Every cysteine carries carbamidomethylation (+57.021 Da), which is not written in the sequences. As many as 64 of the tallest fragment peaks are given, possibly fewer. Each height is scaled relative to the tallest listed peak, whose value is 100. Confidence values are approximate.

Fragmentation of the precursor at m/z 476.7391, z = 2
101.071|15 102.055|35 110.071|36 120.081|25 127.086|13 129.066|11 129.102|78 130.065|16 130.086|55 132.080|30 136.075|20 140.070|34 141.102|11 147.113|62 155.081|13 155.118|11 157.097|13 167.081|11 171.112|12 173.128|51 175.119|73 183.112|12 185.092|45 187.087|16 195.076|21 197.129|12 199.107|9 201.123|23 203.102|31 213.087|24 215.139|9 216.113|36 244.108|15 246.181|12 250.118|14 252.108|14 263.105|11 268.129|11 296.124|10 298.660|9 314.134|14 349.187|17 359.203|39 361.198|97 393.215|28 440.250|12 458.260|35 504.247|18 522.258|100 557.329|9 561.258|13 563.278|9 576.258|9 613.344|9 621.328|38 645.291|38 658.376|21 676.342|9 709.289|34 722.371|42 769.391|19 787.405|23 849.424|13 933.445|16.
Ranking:
* ETTVEM[Oxidation]VK (0.90)
Formula: C39H69N9O16S
Precursor mass error: +5.6 ppm
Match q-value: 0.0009
Protein's organism: Danio rerio
Order not fixed by the main ion series: E1-T2
Assigned peaks: 102.055 -> a1; 129.102 -> y1-18; 130.086 -> y1-17; 147.113 -> y1; 203.102 -> a2; 213.087 -> b2-18; 246.181 -> y2; 314.134 -> b3-18; 393.215 -> y3; 458.260 -> y4-64; 504.247 -> y4-18; 522.258 -> y4; 557.329 -> y5-64; 621.328 -> y5; 658.376 -> y6-64; 722.371 -> y6

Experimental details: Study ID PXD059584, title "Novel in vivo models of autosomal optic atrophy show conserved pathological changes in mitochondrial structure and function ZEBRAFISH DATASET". Organism(s): Danio rerio. Proteolysis: trypsin. The experiment used Q Exactive as its mass spectrometer. The software merged each recognised isotope cluster into one peak at charge 1.